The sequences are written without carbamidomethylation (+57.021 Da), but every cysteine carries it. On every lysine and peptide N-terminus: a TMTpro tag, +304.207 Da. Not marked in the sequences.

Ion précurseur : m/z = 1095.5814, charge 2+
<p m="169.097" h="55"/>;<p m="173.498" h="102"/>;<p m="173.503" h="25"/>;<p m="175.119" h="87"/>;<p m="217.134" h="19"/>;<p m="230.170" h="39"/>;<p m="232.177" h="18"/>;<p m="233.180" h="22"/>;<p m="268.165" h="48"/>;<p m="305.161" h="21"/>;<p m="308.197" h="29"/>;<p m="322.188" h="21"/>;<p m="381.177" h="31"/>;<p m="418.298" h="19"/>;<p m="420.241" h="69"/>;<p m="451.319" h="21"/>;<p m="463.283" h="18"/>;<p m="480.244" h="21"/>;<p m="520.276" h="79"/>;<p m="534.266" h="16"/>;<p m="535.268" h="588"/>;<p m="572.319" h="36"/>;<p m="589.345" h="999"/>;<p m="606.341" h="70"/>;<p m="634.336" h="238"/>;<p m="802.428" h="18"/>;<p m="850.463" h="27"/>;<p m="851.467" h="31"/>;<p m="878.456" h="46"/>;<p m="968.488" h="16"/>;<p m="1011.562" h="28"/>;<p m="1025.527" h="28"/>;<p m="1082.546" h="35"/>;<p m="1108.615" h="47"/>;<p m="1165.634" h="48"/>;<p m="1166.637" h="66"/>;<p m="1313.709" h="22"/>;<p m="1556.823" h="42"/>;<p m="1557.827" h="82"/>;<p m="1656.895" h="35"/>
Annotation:
m/z 169.097: internal PA
m/z 175.119: y1+
m/z 268.165: internal PAV
m/z 305.161: y2-NH3+
m/z 308.197: internal PPL
m/z 322.188: y2+
m/z 381.177: internal PDPA
m/z 420.241: b1+
m/z 480.244: internal PDPAV
m/z 520.276: internal PPLPD
m/z 535.268: b2+
m/z 572.319: y5-NH3+
m/z 589.345: y5+
m/z 606.341: a3+
m/z 634.336: b3+
m/z 850.463: a5+
m/z 878.456: b5+
m/z 1011.562: y9+
m/z 1025.527: b6+
m/z 1082.546: b7+
m/z 1108.615: y10+
m/z 1165.634: y11+
m/z 1166.637: y11+ iso1
m/z 1556.823: y14+
Candidates, best first: {"DDVPFFGPPLPDPAVFR": "99%"}
Modified residues: only the fixed ones; Monoisotopic mass: 2189.1482 Da; Mass error: +0.0 ppm; Cleavages seen: 10 of 16; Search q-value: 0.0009; From protein: Rap1 GTPase-activating protein (Rap1gap, A0A8I5ZN32); Measured neutral mass: 2189.148 Da

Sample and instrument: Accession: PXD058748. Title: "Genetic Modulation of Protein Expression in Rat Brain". Sampled organism(s): Rattus norvegicus. The sample: material: whole brain. Digestion enzyme: trypsin. Acquisition: HCD on Orbitrap Fusion.